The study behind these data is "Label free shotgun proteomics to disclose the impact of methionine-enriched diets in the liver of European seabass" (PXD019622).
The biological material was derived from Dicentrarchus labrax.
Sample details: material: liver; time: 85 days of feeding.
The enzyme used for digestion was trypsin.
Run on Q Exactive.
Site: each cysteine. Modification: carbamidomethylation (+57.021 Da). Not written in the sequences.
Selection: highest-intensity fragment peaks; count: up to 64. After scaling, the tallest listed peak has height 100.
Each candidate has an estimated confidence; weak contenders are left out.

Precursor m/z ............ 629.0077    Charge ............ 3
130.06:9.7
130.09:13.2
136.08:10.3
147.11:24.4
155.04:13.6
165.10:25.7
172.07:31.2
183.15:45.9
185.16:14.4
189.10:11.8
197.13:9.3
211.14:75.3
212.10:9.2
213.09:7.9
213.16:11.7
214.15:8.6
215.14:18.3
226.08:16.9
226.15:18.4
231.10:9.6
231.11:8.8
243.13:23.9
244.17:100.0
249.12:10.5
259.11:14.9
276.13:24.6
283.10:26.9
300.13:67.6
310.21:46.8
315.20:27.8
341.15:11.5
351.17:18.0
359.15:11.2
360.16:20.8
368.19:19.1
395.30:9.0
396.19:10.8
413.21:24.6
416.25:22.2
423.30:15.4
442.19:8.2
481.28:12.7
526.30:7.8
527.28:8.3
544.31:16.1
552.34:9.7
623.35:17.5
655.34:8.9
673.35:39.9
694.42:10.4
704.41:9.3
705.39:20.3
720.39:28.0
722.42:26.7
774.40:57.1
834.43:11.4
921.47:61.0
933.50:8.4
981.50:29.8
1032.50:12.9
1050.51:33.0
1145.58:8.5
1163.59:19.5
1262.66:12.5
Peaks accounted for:
147.11,y1 +K
244.17,y2 +P
315.20,y3 +A
416.25,y4 +T
544.31,y5 +Q
673.35,y6 +E
774.40,y7 +T
921.47,y8 +F
1050.51,y9 +E
1163.59,y10 +I
1262.66,y11 +V
172.07,b2 +GN
300.13,b3 +Q
413.21,b4 +L
623.35,b6 +PL
722.42,b7 +V
130.09,y1-NH3
226.15,y2-H2O
526.30,y5-H2O
527.28,y5-NH3
655.34,y6-H2O
1032.50,y9-H2O
1145.58,y10-H2O
155.04,b2-NH3
283.10,b3-NH3
396.19,b4-NH3
704.41,b7-H2O
705.39,b7-NH3
694.42,a7
183.15,int. LP-CO
185.16,int. LV-CO
211.14,int. LP
213.09,int. TE-H2O
213.16,int. LV
215.14,int. IE-CO
231.10,int. TE
231.11,int. FT-H2O
243.13,int. IE
249.12,int. FT
310.21,int. PLV
341.15,int. TEQ-H2O
359.15,int. TEQ
423.30,int. LPLV
552.34,int. PLVIE
Best hit: GNQLPLVIEFTEQTAPK (firm)
Error: +1.1 ppm | Share of listed intensity explained: 78% | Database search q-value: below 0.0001 | Observed mass: 1884.001 Da | Residues whose order the peaks leave open: G1-N2, P5-L6